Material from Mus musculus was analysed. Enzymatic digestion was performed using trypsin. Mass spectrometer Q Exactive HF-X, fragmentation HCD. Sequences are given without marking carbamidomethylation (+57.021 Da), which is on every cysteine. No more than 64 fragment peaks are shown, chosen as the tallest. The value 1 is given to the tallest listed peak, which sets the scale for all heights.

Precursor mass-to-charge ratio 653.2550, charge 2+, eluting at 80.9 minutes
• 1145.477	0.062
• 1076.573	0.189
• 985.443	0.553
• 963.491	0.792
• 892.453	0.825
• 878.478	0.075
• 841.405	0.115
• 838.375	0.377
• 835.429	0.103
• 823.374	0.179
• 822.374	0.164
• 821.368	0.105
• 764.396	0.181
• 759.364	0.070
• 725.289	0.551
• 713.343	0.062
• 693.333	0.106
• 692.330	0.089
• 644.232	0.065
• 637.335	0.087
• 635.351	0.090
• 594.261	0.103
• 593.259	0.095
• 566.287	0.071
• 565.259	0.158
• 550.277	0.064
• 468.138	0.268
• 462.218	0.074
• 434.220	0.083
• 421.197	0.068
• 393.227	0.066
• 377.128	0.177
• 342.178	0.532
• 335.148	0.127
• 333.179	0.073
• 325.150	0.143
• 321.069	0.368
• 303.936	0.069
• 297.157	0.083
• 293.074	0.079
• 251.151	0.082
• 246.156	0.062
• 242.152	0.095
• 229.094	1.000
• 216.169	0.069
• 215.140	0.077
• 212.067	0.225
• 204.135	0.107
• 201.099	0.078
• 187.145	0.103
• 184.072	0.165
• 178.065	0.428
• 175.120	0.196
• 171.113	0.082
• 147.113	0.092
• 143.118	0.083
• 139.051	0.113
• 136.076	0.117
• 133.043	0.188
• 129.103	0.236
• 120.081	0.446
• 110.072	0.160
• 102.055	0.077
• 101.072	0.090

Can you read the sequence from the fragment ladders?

The precursor ion at m/z 653.2550 carries charge 2+, so its neutral mass is 1304.495 Da.

Series: y; read from: C-terminus; start: water plus a proton (19.018):
y1 175.120: +156.102 = R
y2 335.148: +160.028 = C(+57.02)
y3 434.220: +99.072 = V
y4 565.259: +131.039 = M
y5 725.289: +160.030 = C(+57.02)
y6 838.375: +113.086 = L/I
y7 985.443: +147.068 = F
y8 1145.477: +160.034 = C(+57.02)
Last y -> MH+ (whole peptide): 160.03 = C(+57.02)

b-ion ladder, read starting at the N-terminus, from a single proton (1.007):
b2 321.069: +320.062 = maybe C(+57.02) + C(+57.02)
b3 468.138: +147.069 = F

The matched peptide is CCFLCMVCR, calculated mass 1304.496 Da. The ladders do not distinguish L from I.

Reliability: 0.99
Annotated peaks: 175.12 [y1 +R], 335.15 [y2 +C], 434.22 [y3 +V], 565.26 [y4 +M], 725.29 [y5 +C], 838.38 [y6 +L], 985.44 [y7 +F], 1145.48 [y8 +C], 321.07 [b2 +CC], 468.14 [b3 +F], 133.04 [a1], 293.07 [a2], 120.08 [imm(F)]
Apparently also in the isolation window: NNLAGAEELFAR [z=2] - 229.09 [b2], 246.16 [y2], 342.18 [b3], 393.23 [y3], 635.35 [y5], 764.40 [y6], 835.43 [y7], 892.45 [y8], 963.49 [y9], 1076.57 [y10]